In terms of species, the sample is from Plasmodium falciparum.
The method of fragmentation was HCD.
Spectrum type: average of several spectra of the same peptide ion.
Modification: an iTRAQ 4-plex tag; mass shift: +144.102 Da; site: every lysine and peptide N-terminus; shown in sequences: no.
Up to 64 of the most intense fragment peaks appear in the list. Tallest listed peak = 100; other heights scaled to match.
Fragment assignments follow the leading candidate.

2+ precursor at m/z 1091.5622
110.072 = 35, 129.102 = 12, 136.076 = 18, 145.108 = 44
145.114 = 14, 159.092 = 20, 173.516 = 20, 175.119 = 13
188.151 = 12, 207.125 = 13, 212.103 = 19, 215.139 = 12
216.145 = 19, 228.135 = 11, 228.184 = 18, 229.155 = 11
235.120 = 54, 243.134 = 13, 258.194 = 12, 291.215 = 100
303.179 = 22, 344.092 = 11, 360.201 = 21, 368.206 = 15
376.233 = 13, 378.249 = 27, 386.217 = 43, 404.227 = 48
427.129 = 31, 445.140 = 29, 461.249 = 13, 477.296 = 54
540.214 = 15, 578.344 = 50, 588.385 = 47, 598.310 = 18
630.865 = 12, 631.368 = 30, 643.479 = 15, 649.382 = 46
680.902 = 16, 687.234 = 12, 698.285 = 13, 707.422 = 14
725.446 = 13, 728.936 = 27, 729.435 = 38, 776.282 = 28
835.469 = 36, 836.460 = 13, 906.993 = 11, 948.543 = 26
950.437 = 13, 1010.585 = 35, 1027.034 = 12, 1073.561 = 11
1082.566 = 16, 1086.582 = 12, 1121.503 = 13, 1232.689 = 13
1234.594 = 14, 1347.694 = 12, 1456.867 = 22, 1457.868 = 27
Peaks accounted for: 136.076 is immonium Y, 145.108 is cleaved tag, 159.092 is immonium W, 188.151 is a1, 212.103 is internal PN, 216.145 is b1, 291.215 is y1, 303.179 is b2, 376.233 is a3, 386.217 is b3-H2O, 404.227 is b3, 477.296 is y2, 578.344 is y3, 631.368 is y4-H2O, 649.382 is y4, 835.469 is y5, 836.460 is y5 iso1, 948.543 is y6, 950.437 is b8, 1082.566 is precursor-H2O++, 1121.503 is b10, 1232.689 is y9, 1234.594 is b11
Shortlist:
#1 ASTPNGYDNGIIWATWK	99%
Mods: only the fixed ones
Molecular formula: C95[13C]6H148N24[15N]2O28
Bond coverage: 11 of 16
Stretches of unproven order: P4-D8, N9-G10